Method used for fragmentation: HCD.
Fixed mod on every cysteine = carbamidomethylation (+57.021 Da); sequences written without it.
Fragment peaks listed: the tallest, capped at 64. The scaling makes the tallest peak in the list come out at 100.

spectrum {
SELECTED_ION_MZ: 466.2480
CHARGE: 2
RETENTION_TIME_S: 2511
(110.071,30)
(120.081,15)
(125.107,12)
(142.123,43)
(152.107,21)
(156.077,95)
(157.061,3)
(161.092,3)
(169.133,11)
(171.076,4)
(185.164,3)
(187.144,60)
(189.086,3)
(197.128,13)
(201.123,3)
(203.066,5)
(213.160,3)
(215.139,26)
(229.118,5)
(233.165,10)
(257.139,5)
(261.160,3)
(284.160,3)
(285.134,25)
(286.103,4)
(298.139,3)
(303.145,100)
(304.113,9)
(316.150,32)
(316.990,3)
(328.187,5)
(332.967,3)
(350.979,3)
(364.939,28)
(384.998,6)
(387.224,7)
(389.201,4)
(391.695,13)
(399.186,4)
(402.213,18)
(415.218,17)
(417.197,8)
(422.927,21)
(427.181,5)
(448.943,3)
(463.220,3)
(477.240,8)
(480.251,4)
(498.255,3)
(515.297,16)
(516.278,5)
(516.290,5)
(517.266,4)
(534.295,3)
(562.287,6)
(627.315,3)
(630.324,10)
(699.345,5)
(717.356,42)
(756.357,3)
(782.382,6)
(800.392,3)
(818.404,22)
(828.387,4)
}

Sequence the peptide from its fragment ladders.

The precursor sits at m/z 466.2480 with charge 2+, so the neutral mass is 930.481 Da.

y series | from C-terminus | start H2O + H+ (19.018):
y1 156.077: +137.059 = H
y2 303.145: +147.068 = F
y3 402.213: +99.068 = V
y4 515.297: +113.084 = L/I
y5 630.324: +115.027 = D
y6 717.356: +87.032 = S
y7 818.404: +101.048 = T
Difference between MH+ and the last y ion: 113.08 = L/I

Stepping through the b ions from the N-terminus, beginning from a proton (1.007):
b2 215.139: +214.132 = possibly L/I + T (order not shown)
b4 417.197: +202.058 = possibly A + M, or D + S (order not shown)

Match = LTSDLVFH, mass (calc.) = 930.481 Da. The mass differences alone cannot distinguish L from I.

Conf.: 99%
Explained peaks: 156.077 -> y1+, 303.145 -> y2+, 402.213 -> y3+, 515.297 -> y4+, 630.324 -> y5+, 717.356 -> y6+, 818.404 -> y7+, 215.139 -> b2+, 417.197 -> b4+, 285.134 -> y2-H2O+, 699.345 -> y6-H2O+, 800.392 -> y7-H2O+, 197.128 -> b2-H2O+, 284.160 -> b3-H2O+, 399.186 -> b4-H2O+, 187.144 -> a2+, 389.201 -> a4+, 161.092 -> TS-CO internal, 171.076 -> TS-H2O internal, 185.164 -> LV-CO internal, 189.086 -> TS internal, 201.123 -> DL-CO internal, 203.066 -> SD internal, 213.160 -> LV internal, 229.118 -> DL internal, 286.103 -> TSD-H2O internal, 298.139 -> SDL-H2O internal, 304.113 -> TSD internal, 316.150 -> SDL internal, 328.187 -> DLV internal, 415.218 -> SDLV internal, 110.071 -> imm H, 120.081 -> imm F